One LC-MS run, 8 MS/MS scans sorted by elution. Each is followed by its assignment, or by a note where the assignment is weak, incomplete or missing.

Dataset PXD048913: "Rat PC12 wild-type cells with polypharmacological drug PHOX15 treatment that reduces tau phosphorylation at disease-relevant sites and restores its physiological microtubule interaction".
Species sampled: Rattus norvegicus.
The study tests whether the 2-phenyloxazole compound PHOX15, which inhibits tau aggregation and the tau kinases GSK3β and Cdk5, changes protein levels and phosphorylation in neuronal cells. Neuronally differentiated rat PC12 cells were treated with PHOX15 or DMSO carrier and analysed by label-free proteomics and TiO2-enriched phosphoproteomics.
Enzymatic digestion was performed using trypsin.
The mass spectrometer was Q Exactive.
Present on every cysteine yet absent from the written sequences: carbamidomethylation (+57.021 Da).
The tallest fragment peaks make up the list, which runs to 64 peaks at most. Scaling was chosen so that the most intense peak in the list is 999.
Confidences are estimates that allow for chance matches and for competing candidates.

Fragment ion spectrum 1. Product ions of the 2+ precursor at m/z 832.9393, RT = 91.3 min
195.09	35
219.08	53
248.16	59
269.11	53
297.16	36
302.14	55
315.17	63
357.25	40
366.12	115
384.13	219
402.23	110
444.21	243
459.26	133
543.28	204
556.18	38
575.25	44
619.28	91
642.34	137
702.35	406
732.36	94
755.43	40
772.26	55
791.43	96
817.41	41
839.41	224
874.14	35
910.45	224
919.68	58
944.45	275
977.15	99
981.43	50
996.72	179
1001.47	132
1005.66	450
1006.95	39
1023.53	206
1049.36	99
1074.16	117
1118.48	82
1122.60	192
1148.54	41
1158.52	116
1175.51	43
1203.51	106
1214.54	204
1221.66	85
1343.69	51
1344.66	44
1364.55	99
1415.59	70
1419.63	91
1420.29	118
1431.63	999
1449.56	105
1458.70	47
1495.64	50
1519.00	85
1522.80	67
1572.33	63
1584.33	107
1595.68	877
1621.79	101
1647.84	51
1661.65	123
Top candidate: (carb)-VTAEVVLAHPGGGSTAR
Estimated confidence: 90%
Molecular formula: C70H117N23O24
Protein: Dolichyl-diphosphooligosaccharide--protein glycosyltransferase subunit 1 (Rpn1, P07153)
Protein positions: 47-63
Residues the ladder does not order: T2-A3, P10-R17
Explained peaks:
ion	m/z
b3-18	297.16
TAE internal	302.14
b3	315.17
b4	444.21
b5	543.28
b6	642.34
y8	702.35
b7	755.43
y9	839.41
y10	910.45
y11	1023.53
y12	1122.60
y13	1221.66
y16	1522.80

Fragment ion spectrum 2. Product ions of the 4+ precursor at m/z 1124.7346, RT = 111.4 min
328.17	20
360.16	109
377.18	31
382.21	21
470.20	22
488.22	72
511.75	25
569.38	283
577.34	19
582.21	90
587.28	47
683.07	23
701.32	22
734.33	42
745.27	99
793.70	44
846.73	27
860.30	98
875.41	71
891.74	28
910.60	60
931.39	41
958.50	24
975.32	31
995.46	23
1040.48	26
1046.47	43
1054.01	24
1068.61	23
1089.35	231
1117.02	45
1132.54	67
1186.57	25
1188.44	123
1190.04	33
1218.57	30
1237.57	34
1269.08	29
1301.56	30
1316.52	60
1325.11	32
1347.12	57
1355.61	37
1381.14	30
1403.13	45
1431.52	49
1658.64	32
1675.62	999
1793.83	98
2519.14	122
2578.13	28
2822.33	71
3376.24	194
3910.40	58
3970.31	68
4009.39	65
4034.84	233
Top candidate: (carb)-GVSLSNHHFYDESKPFTCLDGTATIPFDQVNDDYCDCK
Estimated confidence: 35%
Other candidates: something else (prob. 65%)
Explained peaks:
ion	m/z
PFD internal	360.16
b4-18	382.21
PFDQ internal	488.22
b9^2	511.75
y4	582.21
PFDQV internal	587.28
y5	745.27
y6	860.30
b8	875.41
y7	975.32
b17^2	995.46
y8	1089.35
y9	1188.44
y11	1431.52
y13-17	1658.64
y13	1675.62

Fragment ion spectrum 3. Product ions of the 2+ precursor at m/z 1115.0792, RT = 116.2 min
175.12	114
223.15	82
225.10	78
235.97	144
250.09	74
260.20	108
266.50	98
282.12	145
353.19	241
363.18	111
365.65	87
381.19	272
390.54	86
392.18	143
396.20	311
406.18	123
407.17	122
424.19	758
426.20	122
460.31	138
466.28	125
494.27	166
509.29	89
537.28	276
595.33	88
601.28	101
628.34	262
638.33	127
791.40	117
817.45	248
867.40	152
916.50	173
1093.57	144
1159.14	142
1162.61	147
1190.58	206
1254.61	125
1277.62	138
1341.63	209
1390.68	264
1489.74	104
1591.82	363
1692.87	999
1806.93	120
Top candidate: (carb)-VGSHITGGDIYGIVNENSLIK
Estimated confidence: 35%
Other candidates: something else (prob. 65%)
Explained peaks:
ion	m/z
SH internal	225.10
y2	260.20
GSH internal	282.12
DIY internal	392.18
a4	396.20
b4-18	406.18
b4	424.19
y4	460.31
a5	509.29
b5	537.28
b6	638.33
y7	817.45
b9	867.40
y8	916.50
y15	1591.82
y16	1692.87

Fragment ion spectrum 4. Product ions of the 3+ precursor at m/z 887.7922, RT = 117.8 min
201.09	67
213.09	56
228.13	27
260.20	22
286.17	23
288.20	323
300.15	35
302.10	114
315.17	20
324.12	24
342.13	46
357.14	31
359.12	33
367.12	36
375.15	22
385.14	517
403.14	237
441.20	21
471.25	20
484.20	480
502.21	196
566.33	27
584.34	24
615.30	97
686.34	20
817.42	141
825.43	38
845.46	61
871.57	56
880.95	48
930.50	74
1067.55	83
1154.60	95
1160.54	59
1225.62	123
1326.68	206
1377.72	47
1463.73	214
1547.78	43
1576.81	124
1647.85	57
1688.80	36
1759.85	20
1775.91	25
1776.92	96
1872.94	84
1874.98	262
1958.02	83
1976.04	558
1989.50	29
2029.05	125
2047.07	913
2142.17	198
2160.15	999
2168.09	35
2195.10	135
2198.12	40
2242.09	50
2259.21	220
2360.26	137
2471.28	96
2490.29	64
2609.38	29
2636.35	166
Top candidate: (carb)-EETVLATVQALHTASHLSQQADLR
Estimated confidence: 90%
Molecular formula: C112H185N35O40
Protein: Dolichyl-diphosphooligosaccharide--protein glycosyltransferase subunit 2 (Rpn2, P25235)
Protein positions: 155-178
Residues the ladder does not order: E1-E2, S18-D22, L23-R24
Explained peaks:
ion	m/z
VQ internal	228.13
LAT internal	286.17
y2	288.20
ADL internal	300.15
b2	302.10
a3	375.15
b3-18	385.14
b3	403.14
b4-18	484.20
b4	502.21
b5	615.30
b6	686.34
y7	817.42
y8	930.50
y9	1067.55
y10	1154.60
y11	1225.62
y12	1326.68
y13	1463.73
y14	1576.81
y15	1647.85
y16	1775.91
y17	1874.98
y18-18	1958.02
y18	1976.04
y19-18	2029.05
y19	2047.07
y20	2160.15
b21-17	2242.09
y21	2259.21
y22	2360.26
y23-18	2471.28

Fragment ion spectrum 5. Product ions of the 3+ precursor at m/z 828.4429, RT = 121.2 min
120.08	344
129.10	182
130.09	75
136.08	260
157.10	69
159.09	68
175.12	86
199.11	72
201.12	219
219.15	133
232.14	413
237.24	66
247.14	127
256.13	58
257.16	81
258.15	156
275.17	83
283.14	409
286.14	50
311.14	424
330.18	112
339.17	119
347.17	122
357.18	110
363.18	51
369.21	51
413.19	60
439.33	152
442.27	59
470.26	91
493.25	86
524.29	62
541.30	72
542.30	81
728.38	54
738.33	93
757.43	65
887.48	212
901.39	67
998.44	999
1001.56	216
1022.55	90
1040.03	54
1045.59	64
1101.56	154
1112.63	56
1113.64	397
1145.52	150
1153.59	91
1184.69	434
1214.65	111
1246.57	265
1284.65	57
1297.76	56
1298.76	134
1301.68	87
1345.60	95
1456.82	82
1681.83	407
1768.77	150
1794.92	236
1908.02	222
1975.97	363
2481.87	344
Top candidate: (carb)-YRPQTLADLISHQDILSTIQK
Estimated confidence: 40%
Other candidates: something else (prob. 60%)
Explained peaks:
ion	m/z
y1-18	129.10
y1-17	130.09
imm. Y	136.08
y2-18	257.16
y2-17	258.15
y2	275.17
b4-17^2	286.14
b2	363.18
b18-17^2	1040.03
y9	1045.59
b9	1101.56
b10	1214.65
b11-17	1284.65
b11	1301.68
b14	1681.83
b15	1794.92
b16	1908.02

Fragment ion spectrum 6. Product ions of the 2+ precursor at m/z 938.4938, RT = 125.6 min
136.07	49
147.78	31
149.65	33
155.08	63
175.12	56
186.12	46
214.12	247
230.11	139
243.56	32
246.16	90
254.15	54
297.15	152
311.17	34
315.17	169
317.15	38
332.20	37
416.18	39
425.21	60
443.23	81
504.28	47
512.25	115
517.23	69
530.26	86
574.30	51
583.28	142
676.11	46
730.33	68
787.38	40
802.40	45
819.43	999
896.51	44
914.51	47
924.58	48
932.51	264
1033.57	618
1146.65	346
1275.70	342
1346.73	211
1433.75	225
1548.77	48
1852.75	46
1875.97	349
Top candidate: (carb)-AVTQSAEITIPVTFEAR
Estimated confidence: 85%
Other candidates: something else (prob. 15%)
Molecular formula: C82H134N22O28
Protein: Heat shock protein beta-1 (Hspb1, P42930)
Protein positions: 176-192
Residues the ladder does not order: A1-V2, P11-E15
Explained peaks:
ion	m/z
y1	175.12
a2	186.12
b2	214.12
TQ internal	230.11
y2	246.16
b3-18	297.15
b3	315.17
TQS internal	317.15
QSAE internal	416.18
b4-18	425.21
b4	443.23
b5-18	512.25
b5	530.26
b6-18	583.28
b7	730.33
y7-17	802.40
y7	819.43
y8-18	914.51
y8	932.51
y9	1033.57
y10	1146.65
y11	1275.70
y12	1346.73
y13	1433.75
precursor	1875.97

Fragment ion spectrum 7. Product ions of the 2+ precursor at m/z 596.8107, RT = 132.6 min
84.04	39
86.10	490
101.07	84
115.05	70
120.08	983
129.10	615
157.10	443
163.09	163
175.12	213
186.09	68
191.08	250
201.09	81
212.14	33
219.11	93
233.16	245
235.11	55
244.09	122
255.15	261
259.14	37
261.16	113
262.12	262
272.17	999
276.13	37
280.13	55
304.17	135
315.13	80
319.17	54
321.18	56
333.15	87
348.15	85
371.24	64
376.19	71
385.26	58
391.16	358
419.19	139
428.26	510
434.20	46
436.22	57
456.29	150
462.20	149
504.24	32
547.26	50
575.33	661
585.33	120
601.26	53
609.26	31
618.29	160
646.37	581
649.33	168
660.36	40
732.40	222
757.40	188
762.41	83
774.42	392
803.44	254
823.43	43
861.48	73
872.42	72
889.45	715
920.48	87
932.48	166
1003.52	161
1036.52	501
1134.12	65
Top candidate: (carb)-LFDQAFGVPR
Estimated confidence: 90%
Molecular formula: C55H81N15O15
Protein: Heat shock protein beta-1 (Hspb1, P42930)
Protein positions: 29-38
Residues the ladder does not order: none
Explained peaks:
ion	m/z
imm. Q-17	84.04
imm. L/I	86.10
imm. Q	101.07
imm. F	120.08
a1	129.10
b1	157.10
y1	175.12
AF internal	219.11
DQ internal	244.09
y2-17	255.15
y2	272.17
AFG internal	276.13
b2	304.17
DQA internal	315.13
y3	371.24
FDQ internal	391.16
b3	419.19
y4	428.26
FDQA internal	462.20
y5	575.33
b5-17	601.26
b5	618.29
y6	646.37
y7-17	757.40
y7	774.42
y8-17	872.42
y8	889.45
y9	1036.52

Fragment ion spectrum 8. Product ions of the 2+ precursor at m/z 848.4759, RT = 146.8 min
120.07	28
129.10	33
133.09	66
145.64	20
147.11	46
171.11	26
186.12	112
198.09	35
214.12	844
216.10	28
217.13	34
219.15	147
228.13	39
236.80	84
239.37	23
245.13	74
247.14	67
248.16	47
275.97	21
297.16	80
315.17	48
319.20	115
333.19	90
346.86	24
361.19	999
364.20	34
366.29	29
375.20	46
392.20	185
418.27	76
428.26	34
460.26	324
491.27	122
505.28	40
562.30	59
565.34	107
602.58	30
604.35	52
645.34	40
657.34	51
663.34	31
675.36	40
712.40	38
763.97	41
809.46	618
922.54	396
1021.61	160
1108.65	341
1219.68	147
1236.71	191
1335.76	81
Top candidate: (carb)-GIFVQSVLPFFVATK
Estimated confidence: 85%
Other candidates: something else (prob. 15%)
Molecular formula: C83H126N18O20
Protein: Very-long-chain 3-oxoacyl-CoA reductase (Hsd17b12, Q6P7R8)
Protein positions: 224-238
Residues the ladder does not order: G1-I2
Explained peaks:
ion	m/z
y1-18	129.10
y1	147.11
VA internal	171.11
a2	186.12
QS-18 internal	198.09
b2	214.12
QS internal	216.10
PF-28 internal	217.13
FV-28 internal	219.15
VQ internal	228.13
PF internal	245.13
FV internal	247.14
y2	248.16
VQS-18 internal	297.16
VQS internal	315.17
y3	319.20
a3	333.19
b3	361.19
FVQ internal	375.20
PFF internal	392.20
y4	418.27
b4	460.26
PFFV internal	491.27
LPFF internal	505.28
PFFVA internal	562.30
y5	565.34
b6-18	657.34
y6	712.40
y7	809.46
y8	922.54
y9	1021.61
y10	1108.65
y11-17	1219.68
y11	1236.71
y12	1335.76